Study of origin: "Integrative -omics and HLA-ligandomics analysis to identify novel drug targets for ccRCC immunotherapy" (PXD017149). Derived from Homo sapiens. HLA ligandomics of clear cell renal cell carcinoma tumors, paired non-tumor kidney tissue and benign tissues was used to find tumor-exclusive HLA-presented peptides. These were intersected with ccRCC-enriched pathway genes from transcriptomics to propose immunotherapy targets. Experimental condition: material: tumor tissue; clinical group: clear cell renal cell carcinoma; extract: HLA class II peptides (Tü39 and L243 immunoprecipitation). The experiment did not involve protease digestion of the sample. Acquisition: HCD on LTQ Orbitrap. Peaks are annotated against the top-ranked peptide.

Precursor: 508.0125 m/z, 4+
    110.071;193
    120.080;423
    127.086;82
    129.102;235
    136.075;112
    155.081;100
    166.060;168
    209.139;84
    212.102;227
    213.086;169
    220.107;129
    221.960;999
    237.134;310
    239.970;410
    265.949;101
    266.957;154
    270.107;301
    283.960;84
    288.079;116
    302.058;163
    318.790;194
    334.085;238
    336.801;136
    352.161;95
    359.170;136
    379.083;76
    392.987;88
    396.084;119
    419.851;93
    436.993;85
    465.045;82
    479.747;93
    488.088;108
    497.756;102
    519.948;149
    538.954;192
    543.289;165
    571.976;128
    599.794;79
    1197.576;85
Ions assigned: immonium H at 110.071; immonium F at 120.080; a2 at 209.139; b2 at 237.134; y3-H2O at 270.107; b3 at 352.161; b9 at 1197.576
Top hit: VHDIRWNFEKFLVGPDG - 60%
Measured neutral mass: 2028.021 Da